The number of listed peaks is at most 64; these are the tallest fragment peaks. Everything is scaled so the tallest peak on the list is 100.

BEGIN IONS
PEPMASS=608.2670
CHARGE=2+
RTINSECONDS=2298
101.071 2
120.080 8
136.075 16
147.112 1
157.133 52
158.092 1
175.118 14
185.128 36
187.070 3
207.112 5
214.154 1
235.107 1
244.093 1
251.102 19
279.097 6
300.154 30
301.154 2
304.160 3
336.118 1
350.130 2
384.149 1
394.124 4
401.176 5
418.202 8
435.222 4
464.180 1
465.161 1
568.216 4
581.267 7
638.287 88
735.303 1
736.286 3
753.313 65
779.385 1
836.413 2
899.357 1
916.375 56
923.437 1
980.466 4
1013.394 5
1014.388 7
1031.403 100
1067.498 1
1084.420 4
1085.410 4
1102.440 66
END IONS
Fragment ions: 175.118 [y1 +R]; 304.160 [y2 +E]; 418.202 [y3 +N]; 581.267 [y4 +Y]; 638.287 [y5 +G]; 753.313 [y6 +D]; 916.375 [y7 +Y]; 1031.403 [y8 +D]; 1102.440 [y9 +A]; 185.128 [b2 +IA]; 300.154 [b3 +D]; 158.092 [y1-NH3]; 401.176 [y3-NH3]; 735.303 [y6-H2O]; 736.286 [y6-NH3]; 899.357 [y7-NH3]; 1013.394 [y8-H2O]; 1084.420 [y9-H2O]; 1085.410 [y9-NH3]; 157.133 [a2]; 187.070 [internal AD]; 244.093 [internal NE]; 251.102 [internal DY-CO]; 279.097 [internal DY]; 336.118 [internal YDG]; 394.124 [internal DYD]; 465.161 [internal ADYD]; 136.075 [imm. Y]
Proposed sequence: IADYDGYNER
Estimated probability: 99%
Modifications: none
Formula: C52H74N14O20
Calculated monoisotopic mass: 1214.5204 Da
Precursor mass error: -0.8 ppm
Explained intensity: 92%
Backbone bonds with an ion: 9 of 9
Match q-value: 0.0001
Protein: Tol-Pal system protein TolB (tolB, Q9KR11)
Neutral mass: 1214.519 Da
Order not fixed by the main ion series: none

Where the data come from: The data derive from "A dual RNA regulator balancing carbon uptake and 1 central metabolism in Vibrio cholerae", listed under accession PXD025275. The sample comes from Vibrio cholerae O1 biovar El Tor str. N16961. Sample conditions: material: cell lysate immunoprecipitate; genotype: wild type with empty vector control; treatment: anti-FLAG pull-down; medium: LB; time: mid-log phase. Proteins were subjected to digestion with trypsin. Acquired on Q Exactive Plus with HCD.